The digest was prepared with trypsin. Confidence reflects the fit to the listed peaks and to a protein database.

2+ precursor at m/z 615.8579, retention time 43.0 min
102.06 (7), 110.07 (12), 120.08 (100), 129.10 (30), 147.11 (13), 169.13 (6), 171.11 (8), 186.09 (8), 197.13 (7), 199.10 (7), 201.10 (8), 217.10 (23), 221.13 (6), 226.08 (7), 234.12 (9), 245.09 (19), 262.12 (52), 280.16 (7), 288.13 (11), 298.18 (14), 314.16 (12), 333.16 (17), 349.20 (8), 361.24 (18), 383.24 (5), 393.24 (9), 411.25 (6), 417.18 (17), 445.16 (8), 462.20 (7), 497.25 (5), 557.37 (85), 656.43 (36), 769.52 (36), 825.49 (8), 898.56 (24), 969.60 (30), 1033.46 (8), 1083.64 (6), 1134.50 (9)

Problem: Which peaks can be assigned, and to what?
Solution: {"imm(E)": 102.06, "imm(F)": 120.08, "y1-H2O": 129.10, "y1": 147.11, "int(NA)": 186.09, "int(VP)": 197.13, "a2": 234.12, "b2-NH3": 245.09, "b2": 262.12, "int(PVT-H2O)": 280.16, "int(PVT)": 298.18, "b3": 333.16, "y3": 361.24, "b4": 462.20, "y5": 557.37, "y6": 656.43, "y7": 769.52, "y8": 898.56, "y9": 969.60, "y10": 1083.64}

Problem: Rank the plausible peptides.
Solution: FNAEIVPVTIK [near certain]

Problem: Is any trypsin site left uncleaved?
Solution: No site was missed.

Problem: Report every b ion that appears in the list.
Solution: b2, b3 and b4.

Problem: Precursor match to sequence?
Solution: Taking 615.8583 as the calculated m/z, the error equals -0.6 ppm.